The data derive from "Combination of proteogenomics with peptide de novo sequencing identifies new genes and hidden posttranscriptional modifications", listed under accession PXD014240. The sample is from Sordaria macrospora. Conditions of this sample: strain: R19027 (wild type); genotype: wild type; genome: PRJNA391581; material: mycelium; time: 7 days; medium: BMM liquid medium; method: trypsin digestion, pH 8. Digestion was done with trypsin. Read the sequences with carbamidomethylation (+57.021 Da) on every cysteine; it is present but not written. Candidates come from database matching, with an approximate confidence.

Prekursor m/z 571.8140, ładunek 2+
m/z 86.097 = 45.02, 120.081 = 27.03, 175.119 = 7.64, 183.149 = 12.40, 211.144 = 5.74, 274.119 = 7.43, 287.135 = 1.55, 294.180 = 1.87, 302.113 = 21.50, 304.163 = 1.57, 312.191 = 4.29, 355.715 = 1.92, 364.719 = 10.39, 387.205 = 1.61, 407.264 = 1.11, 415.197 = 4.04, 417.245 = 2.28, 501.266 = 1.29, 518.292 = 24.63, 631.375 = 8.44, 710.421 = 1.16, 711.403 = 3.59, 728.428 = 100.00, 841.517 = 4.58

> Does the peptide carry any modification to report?
No, nothing to report.

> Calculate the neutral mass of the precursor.
1141.613 Da, the result of (m/z minus 1.00728) times 2.

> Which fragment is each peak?
86.097: imm. L/I, 175.119: y1, 183.149: internal-PL-CO, 211.144: internal-PL, 287.135: b3, 294.180: internal-PLT-H2O, 304.163: y2, 312.191: internal-PLT, 355.715: y6-H2O²⁺, 364.719: y6²⁺, 415.197: b4, 417.245: y3, 501.266: y4-NH3, 518.292: y4, 631.375: y5, 710.421: y6-H2O, 711.403: y6-NH3, 728.428: y6

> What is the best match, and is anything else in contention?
{"ATNQPLTIER": "confident, 99%"}

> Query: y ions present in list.
y1, y2, y3, y4, y5 and y6.

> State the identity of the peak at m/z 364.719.
What appears at m/z 364.719 is y6²⁺, namely the last 6 residues (PLTIER), charge 2+.